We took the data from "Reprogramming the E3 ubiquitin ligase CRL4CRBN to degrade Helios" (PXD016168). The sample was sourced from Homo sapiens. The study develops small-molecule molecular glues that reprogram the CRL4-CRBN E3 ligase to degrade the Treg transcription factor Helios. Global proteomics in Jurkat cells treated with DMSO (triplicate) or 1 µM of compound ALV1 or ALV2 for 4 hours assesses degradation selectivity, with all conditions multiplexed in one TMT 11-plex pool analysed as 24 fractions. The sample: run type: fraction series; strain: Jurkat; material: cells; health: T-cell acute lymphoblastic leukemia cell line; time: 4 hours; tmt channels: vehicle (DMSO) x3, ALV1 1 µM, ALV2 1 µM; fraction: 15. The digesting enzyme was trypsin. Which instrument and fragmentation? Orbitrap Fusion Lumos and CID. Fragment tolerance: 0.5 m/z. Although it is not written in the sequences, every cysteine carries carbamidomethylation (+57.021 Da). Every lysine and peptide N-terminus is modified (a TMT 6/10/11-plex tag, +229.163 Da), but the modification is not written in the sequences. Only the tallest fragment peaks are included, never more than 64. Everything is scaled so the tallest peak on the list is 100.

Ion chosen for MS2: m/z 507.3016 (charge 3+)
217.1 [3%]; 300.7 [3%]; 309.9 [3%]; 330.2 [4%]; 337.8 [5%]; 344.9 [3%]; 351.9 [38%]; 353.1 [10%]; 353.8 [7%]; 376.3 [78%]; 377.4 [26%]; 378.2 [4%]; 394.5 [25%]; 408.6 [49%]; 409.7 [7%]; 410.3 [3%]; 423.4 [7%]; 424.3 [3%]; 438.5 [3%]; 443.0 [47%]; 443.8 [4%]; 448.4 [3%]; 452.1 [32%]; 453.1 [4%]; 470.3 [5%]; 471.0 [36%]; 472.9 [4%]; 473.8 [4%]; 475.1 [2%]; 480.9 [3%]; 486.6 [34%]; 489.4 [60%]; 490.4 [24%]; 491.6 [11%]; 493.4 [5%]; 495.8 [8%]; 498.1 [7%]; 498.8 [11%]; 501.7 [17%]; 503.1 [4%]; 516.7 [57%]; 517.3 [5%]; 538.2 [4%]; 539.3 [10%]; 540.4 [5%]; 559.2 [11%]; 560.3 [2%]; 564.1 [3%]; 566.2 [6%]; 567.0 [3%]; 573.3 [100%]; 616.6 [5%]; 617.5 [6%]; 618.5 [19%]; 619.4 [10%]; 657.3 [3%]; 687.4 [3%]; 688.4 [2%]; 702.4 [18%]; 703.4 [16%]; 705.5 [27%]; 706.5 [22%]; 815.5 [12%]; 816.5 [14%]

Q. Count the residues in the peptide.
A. The peptide has 9 residues.

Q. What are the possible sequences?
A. HTAYISELK
Certainty: 0.99

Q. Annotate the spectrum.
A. {"b4^2": 351.9, "y1": 376.3, "y1 M+1": 377.4, "b5^2": 408.6, "b6^2": 452.1, "y2": 489.4, "y2 M+1": 490.4, "precursor-H2O^3": 501.7, "b7^2": 516.7, "b3": 539.3, "b8^2": 573.3, "y3": 618.5, "y3 M+1": 619.4, "b4": 702.4, "y4": 705.5, "b5": 815.5}

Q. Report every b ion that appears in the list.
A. b3, b4, b5, b6, b7 and b8.

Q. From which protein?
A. Janus kinase and microtubule-interacting protein 1 (JAKMIP1, Q96N16), residues 65 to 73.

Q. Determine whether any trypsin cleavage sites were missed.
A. Count: 0.